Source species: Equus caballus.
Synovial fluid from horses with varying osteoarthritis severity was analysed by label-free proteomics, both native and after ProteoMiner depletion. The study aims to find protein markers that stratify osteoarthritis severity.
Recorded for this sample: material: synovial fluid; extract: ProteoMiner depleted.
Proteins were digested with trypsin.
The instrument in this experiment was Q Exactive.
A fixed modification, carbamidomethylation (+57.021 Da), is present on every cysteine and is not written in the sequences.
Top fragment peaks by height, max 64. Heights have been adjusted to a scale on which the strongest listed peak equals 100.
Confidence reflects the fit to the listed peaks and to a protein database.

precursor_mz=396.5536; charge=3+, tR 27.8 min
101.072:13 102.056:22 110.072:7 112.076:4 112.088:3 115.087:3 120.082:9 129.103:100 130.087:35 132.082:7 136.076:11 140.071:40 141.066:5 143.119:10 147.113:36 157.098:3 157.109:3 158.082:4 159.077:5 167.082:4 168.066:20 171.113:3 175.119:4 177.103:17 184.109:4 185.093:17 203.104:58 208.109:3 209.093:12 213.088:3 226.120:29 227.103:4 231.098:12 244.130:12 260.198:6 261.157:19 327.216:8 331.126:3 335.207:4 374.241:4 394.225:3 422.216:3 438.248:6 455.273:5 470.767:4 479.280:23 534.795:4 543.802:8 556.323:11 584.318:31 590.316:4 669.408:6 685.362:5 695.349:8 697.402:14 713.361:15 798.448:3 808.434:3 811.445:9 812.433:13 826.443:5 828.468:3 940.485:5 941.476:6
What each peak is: 129.103 is y1-H2O, 203.104 is a2, 147.113 is y1, 130.087 is y1-NH3, 479.280 is y8 2+, 102.056 is immonium E, 261.157 is y2, 101.072 is immonium Q, 231.098 is b2, 244.130 is y2-NH3, 327.216 is int GLR, 543.802 is y9 2+, 455.273 is int GLRQ, 685.362 is b6, 470.767 is y8-NH3 2+, 374.241 is y3, 534.795 is y9-H2O 2+, 213.088 is b2-H2O, 112.088 is immonium R-NH3, 394.225 is y6 2+
Top candidate: TEGLRQELNK [almost certain, 99%]
Error: +7.0 ppm | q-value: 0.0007 | Taxon: Equus caballus | Precursor neutral mass: 1186.639 Da | Termini: one end was not made by the enzyme | Order not shown by the fragments: G3-L4, R5-Q6